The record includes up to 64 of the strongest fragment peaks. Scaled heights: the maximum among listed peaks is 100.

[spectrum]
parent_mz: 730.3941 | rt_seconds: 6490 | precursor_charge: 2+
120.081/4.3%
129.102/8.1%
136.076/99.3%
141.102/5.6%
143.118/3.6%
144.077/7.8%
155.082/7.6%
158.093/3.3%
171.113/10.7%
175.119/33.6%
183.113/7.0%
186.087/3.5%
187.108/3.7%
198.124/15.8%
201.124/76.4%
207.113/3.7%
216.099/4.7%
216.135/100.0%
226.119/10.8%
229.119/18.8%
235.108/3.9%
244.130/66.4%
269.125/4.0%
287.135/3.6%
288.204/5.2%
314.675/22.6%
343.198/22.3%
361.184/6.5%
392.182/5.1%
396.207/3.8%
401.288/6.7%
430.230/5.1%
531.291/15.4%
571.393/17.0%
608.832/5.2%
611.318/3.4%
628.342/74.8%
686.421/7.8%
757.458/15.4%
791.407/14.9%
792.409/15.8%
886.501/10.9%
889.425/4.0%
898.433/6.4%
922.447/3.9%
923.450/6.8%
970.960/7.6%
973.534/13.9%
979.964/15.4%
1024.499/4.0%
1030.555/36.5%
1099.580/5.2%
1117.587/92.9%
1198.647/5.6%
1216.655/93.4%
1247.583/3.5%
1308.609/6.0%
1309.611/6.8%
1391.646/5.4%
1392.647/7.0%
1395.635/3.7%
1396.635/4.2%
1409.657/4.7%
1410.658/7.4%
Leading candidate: [Carbamidomethyl]-SVVSGSEADAVILR
Conf.: low
Other possibilities: none
Observed mass: 1458.774 Da
Ions assigned: 175.119 y1; 288.204 y2; 401.288 y3; 571.393 y5; 686.421 y6; 757.458 y7; 886.501 y8; 973.534 y9; 1030.555 y10; 1117.587 y11; 1216.655 y12; 608.832 y12^2; 244.130 b2; 343.198 b3; 430.230 b4; 158.093 y1-17; 1099.580 y11-18; 1198.647 y12-18; 226.119 b2-18; 216.135 a2; 143.118 internal AV-28; 171.113 internal AV; 187.108 internal VS

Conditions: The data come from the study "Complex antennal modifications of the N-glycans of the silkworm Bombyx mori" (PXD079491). Sample source (organism): Bombyx mori. Silkworm proteins, HILIC-enriched and trypsin-digested in solution (or gel bands in-gel digested), run on an Ultimate 3000 nano-HPLC with PepMap precolumn and a Q Exactive HF by LC-MS/MS. Experimental condition: extract: HILIC glycopeptide enrichment, trypsin in-solution digest. Digestion: trypsin. Fragmentation was carried out by HCD, with Q Exactive HF as the instrument.